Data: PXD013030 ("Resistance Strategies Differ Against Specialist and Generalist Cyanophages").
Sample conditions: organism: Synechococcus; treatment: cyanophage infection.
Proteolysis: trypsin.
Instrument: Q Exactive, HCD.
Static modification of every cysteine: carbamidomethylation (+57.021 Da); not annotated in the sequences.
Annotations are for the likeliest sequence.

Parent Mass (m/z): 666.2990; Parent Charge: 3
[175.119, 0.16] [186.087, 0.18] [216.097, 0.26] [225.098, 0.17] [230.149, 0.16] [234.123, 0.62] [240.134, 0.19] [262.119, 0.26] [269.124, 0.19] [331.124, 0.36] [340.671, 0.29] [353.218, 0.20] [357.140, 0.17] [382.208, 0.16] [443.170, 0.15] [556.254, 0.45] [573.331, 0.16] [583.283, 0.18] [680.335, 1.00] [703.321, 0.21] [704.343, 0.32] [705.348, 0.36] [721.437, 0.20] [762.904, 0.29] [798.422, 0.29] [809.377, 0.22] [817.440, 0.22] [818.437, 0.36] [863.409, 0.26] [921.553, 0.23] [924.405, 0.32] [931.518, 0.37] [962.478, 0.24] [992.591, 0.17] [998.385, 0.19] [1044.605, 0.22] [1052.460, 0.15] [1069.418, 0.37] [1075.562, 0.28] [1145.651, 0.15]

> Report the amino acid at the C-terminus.
Arginine (R).

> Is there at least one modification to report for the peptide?
No, none to report.

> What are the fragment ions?
y_1	175.12
y_5	583.28
y_6	680.34
y_6++	340.67
y_7	809.38
y_8	924.41
y_9	1052.46
b_2	225.10
b_4	443.17
b_5	556.25
b_6	703.32

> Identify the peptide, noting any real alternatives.
SHSMIFNQQDEPGTYSR
Certainty: near certain